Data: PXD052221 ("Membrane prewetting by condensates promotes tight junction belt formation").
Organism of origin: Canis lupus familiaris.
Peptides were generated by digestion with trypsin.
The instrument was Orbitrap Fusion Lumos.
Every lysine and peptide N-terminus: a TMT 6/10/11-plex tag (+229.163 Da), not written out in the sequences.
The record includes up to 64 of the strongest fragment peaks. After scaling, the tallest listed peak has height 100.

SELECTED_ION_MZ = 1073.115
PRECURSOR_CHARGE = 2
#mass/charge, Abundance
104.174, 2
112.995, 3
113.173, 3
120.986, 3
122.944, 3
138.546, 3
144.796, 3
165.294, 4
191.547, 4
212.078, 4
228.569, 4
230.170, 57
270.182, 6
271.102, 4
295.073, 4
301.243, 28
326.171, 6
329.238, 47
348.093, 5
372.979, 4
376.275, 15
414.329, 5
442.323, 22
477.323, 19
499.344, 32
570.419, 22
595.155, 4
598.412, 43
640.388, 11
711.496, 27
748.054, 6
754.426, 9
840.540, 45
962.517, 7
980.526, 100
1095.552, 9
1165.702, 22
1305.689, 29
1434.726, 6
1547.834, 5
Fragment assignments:
230.170 → whole tag
270.182 → int IGV
301.243 → a1
326.171 → int PLD
329.238 → b1
376.275 → y1
414.329 → a2
442.323 → b2
477.323 → y2
499.344 → b3
570.419 → a4
598.412 → b4
640.388 → y3
711.496 → b5
754.426 → y4
840.540 → b6
962.517 → y6-H2O
980.526 → y6
1095.552 → y7
1165.702 → b9
1305.689 → y9
1434.726 → y10
Hits: {"VIGVLEPLDPENYTK": "secure, 99%"}
PTMs: only the fixed ones | Theoretical neutral mass: 2144.2135 Da | Intensity explained: 89% | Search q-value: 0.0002 | Source protein: Elongation factor G, mitochondrial (GFM1, A0A8C0P6U4) | Location: 555-569 | Taxon: Canis lupus | Measured neutral mass: 2144.215 Da